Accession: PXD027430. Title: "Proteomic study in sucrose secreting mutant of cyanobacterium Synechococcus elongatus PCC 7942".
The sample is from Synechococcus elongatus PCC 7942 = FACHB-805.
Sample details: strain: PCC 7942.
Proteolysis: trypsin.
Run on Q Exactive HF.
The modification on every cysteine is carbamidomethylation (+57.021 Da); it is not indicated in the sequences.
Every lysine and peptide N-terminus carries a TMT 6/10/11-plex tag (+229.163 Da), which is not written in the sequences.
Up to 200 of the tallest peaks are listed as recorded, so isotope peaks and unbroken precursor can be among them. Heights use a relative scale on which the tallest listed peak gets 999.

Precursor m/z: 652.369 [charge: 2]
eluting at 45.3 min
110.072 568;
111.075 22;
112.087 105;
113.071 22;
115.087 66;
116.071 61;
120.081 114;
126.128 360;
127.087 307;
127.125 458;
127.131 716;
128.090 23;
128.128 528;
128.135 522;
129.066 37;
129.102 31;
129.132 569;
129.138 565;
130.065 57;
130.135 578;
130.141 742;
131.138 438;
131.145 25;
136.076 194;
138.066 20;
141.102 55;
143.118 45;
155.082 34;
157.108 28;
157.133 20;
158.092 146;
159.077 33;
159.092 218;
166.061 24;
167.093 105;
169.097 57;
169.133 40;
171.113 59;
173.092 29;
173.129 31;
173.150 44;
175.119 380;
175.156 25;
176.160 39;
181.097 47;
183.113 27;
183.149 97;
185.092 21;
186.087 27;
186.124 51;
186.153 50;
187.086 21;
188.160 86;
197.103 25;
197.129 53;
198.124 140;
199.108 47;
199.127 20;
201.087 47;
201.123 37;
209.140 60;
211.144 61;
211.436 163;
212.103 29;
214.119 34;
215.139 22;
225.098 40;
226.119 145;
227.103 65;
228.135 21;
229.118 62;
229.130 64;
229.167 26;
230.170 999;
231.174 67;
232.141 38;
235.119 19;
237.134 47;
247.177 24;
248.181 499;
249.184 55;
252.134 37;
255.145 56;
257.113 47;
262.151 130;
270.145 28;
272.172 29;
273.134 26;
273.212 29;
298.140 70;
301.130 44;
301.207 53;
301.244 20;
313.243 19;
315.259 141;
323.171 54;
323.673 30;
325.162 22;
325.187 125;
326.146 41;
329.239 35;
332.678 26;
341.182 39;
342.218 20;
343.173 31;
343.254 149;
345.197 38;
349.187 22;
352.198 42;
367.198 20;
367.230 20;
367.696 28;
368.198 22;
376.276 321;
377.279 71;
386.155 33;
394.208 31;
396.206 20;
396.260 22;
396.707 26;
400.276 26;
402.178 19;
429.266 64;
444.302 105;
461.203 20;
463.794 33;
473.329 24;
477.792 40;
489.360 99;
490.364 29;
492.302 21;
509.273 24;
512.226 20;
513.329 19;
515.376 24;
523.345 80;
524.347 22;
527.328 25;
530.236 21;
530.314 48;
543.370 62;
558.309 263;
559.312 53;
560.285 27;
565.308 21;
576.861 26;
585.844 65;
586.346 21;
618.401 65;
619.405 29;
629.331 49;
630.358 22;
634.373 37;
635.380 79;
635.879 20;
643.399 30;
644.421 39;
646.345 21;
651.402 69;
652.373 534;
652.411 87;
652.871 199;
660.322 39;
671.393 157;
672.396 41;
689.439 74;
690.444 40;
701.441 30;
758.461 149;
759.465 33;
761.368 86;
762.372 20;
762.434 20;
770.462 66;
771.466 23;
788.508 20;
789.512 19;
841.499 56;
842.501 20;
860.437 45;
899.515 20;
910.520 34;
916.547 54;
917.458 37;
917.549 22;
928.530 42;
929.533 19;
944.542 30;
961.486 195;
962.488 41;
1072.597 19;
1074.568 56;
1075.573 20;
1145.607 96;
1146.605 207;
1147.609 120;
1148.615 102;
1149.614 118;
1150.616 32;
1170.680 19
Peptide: ITVTGGWQGR (prob. 99%)
Modified residues: only the fixed ones; Monoisotopic mass: 1302.7247 Da; Bond coverage: 9 of 9; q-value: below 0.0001; Organism: Synechococcus elongatus; Neutral mass: 1302.723 Da; Stretches of unproven order: none
Ions assigned: Imm-R-NH3 (112.087) | reporter ion (126.128) | reporter ion (127.125) | reporter ion (127.131) | reporter ion (128.128) | reporter ion (128.135) | reporter ion (129.132) | reporter ion (129.138) | reporter ion (130.135) | reporter ion (130.141) | reporter ion (131.138) | reporter ion (131.145) | y1-H2O (157.108) | y1-NH3 (158.092) | Imm-W (159.092) | y1 (175.119) | intact tag (230.170) | intact tag isotope (231.174) | y2 (232.141) | a1 (315.259) | y3-NH3 (343.173) | b1 (343.254) | b2 (444.302) | a3 (515.376) | b3 (543.370) | b4 (644.421) | parent++ (652.373) | parent++ isotope (652.871) | y6 (660.322) | b5 (701.441) | b6 (758.461) | b6 isotope (759.465) | y7 (761.368) | y7 isotope (762.372) | y8 (860.437) | a7 (916.547) | a7 isotope (917.549) | b7 (944.542) | y9 (961.486) | y9 isotope (962.488) | b8 (1072.597)